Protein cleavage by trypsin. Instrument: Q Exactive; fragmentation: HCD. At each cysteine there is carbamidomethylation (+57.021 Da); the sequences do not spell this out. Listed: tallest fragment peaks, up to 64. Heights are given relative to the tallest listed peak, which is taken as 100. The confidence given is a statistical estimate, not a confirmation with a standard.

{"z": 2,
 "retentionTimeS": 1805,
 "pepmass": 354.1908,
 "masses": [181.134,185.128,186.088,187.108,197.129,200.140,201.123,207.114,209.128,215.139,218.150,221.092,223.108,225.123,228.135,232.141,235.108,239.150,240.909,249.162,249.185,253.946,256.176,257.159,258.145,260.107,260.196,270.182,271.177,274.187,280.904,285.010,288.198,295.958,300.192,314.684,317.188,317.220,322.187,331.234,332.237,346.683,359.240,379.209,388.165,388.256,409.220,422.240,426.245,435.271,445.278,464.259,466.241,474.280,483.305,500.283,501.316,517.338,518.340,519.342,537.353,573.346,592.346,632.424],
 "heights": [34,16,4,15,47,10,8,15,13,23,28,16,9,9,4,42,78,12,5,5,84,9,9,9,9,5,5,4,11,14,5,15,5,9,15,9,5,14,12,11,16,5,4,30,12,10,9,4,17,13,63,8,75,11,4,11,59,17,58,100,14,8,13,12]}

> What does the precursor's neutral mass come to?
M = (m/z − 1.00728) × 2 = 706.367 Da.

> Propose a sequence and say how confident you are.
DFGAGLK (0.99)

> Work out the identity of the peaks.
- a2, 235.11
- y5, 445.28
- y3-NH3, 300.19
- y3, 317.22
- y6, 592.35
- y4, 388.26
- y2, 260.20

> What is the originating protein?
Suppressor of tumorigenicity 14 protein (ST14, Q9Y5Y6), residues 15 to 21 (other genes whose proteins hold it: 1).

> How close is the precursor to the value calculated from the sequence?
Calculated m/z: 354.1898; error: +2.9 ppm.

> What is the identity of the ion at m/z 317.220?
mz=317.220; ion=y3; description=the last 3 residues (GLK), charge 1+